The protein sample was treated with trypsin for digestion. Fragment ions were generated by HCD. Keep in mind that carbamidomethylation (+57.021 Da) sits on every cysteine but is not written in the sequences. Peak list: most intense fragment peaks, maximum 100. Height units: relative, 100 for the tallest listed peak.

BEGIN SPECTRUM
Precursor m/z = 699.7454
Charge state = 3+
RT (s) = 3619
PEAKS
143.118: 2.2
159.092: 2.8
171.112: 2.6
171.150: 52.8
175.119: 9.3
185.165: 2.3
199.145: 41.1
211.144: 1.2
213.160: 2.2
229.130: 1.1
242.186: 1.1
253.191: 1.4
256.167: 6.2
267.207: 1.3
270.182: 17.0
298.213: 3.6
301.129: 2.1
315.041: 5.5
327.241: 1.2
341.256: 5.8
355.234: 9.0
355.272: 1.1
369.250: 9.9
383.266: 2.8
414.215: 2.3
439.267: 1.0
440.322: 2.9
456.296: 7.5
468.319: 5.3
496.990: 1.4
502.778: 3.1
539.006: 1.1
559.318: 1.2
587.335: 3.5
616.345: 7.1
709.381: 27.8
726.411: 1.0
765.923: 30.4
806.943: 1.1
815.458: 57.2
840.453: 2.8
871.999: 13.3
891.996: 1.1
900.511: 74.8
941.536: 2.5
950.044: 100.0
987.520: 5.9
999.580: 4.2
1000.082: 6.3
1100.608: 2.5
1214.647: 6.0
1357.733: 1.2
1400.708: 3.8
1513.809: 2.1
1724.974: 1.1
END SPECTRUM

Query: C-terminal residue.
Arginine, written R.

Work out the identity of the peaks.
y1 +R	175.12
y4 +PIA	456.30
y5 +M	587.34
y8++ +FNR	502.78
y9++ +I	559.32
y10++ +N	616.35
y11++ +W	709.38
y12++ +L	765.92
y13++ +V	815.46
y14++ +I	872.00
y15++ +G	900.51
y16++ +V	950.04
y17++ +V	999.58
b2 +VV	199.15
b3 +V	298.21
b4 +G	355.23
b5 +I	468.32
y2-NH3	229.13
y4-NH3	439.27
y6-NH3	726.41
y7-NH3	840.45
y8-NH3	987.52
y9-NH3	1100.61
y10-NH3	1214.65
y12-NH3	1513.81
y13-NH3++	806.94
y15-NH3++	892.00
y16-NH3++	941.54
a2	171.15
a4	327.24
a5	440.32
internal GI-CO	143.12
internal GI	171.11
internal IV-CO	185.17
internal PI	211.14
internal IV	213.16
internal VVG	256.17
internal VGI	270.18
internal WN	301.13
internal VVGI	369.25
internal GIVL	383.27
internal LWN	414.22
imm. W	159.09
y17++ iso1	1000.08

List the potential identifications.
VVVGIVLWNIFNRMPIAR, 0.99

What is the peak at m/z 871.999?
m/z 871.999 is labelled y14++, which refers to the last 14 residues (IVLWNIFNRMPIAR), charge 2+.